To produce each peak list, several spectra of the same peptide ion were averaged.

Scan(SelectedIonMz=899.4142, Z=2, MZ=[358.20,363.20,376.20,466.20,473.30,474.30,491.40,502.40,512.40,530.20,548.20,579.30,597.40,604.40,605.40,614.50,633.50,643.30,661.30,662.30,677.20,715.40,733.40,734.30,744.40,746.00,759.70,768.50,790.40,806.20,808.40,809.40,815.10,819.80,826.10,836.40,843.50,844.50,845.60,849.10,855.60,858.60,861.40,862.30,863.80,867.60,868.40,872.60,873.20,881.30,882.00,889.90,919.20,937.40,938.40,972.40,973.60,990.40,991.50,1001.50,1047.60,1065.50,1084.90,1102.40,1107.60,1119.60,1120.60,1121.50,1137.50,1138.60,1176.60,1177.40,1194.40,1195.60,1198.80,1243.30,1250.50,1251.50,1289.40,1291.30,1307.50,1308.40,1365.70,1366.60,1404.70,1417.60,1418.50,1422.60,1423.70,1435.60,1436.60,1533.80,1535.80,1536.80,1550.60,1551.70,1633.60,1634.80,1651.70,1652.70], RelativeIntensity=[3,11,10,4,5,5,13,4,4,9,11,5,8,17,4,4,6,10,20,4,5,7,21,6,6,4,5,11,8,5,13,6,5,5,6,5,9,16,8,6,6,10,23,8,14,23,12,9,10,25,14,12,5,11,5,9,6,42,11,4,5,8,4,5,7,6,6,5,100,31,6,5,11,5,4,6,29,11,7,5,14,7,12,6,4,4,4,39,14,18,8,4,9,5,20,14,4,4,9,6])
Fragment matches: {"y3": 363.20, "y4": 491.40, "y5": 604.40, "y6": 733.40, "y7": 861.40, "y8": 990.40, "y9": 1137.50, "y10": 1250.50, "y11": 1365.70, "y12": 1422.60, "y13": 1535.80, "y13 2+": 768.50, "b3": 376.20, "b5": 548.20, "b6": 661.30, "b7": 808.40, "b8": 937.40, "b9": 1065.50, "b10": 1194.40, "b11": 1307.50, "b12": 1435.60, "b13": 1550.60, "b14": 1651.70, "y4-H2O": 473.30, "y6-H2O": 715.40, "y8-H2O": 972.40, "y9-H2O": 1119.60, "y12-H2O": 1404.70, "b3-H2O": 358.20, "b5-H2O": 530.20, "b6-H2O": 643.30, "b7-H2O": 790.40, "b10-H2O": 1176.60, "b12-H2O": 1417.60, "y5 isotope": 605.40, "b6 isotope": 662.30, "y6 isotope": 734.30, "b7 isotope": 809.40, "y7 isotope": 862.30, "b8 isotope": 938.40, "y8-H2O isotope": 973.60, "y8 isotope": 991.50, "y9 isotope": 1138.60, "b10 isotope": 1195.60, "y10 isotope": 1251.50, "b11 isotope": 1308.40, "y11 isotope": 1366.60, "y12 isotope": 1423.70, "b12 isotope": 1436.60, "y13 isotope": 1536.80, "b13 isotope": 1551.70, "b14 isotope": 1652.70}
Hits:
#1 M[Oxidation]DLGDIFEQELQDTK, 99%
Theoretical neutral mass: 1796.8138 Da; Bond coverage: 13 of 14

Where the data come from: Derived from Schizosaccharomyces pombe. Which fragmentation method? CID. MS2 resolution: low (0.5 m/z tolerance).